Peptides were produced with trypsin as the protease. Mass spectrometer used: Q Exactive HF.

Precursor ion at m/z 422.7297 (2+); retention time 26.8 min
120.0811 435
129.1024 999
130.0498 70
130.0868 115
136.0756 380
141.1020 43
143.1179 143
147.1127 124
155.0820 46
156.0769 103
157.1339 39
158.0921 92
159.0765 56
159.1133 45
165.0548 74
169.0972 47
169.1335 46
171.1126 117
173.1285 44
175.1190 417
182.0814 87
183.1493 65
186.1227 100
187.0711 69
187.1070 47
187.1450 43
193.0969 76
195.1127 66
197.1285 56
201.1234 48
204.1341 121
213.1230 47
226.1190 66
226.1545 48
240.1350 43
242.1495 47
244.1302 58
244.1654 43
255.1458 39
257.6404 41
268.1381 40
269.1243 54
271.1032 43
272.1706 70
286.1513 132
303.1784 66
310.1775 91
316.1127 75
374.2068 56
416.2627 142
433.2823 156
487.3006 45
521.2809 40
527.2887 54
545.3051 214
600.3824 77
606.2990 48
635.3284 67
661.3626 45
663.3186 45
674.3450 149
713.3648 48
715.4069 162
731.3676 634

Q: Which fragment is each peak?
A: 731.37: y6, 175.12: y1, 545.31: y4, 674.35: y5, 143.12: a2, 416.26: y3, 286.15: y2-NH3, 171.11: b2, 158.09: y1-NH3, 316.11: int. GEE, 303.18: y2, 527.29: y4-H2O, 713.36: y6-H2O

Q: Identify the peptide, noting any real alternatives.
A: LGEELQR [confident]

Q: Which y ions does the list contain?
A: y1, y2, y3, y4, y5 and y6.

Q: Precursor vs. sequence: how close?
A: The theoretical value, m/z 422.7298, yields a relative error of -0.2 ppm.

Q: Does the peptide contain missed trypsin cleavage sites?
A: It has none.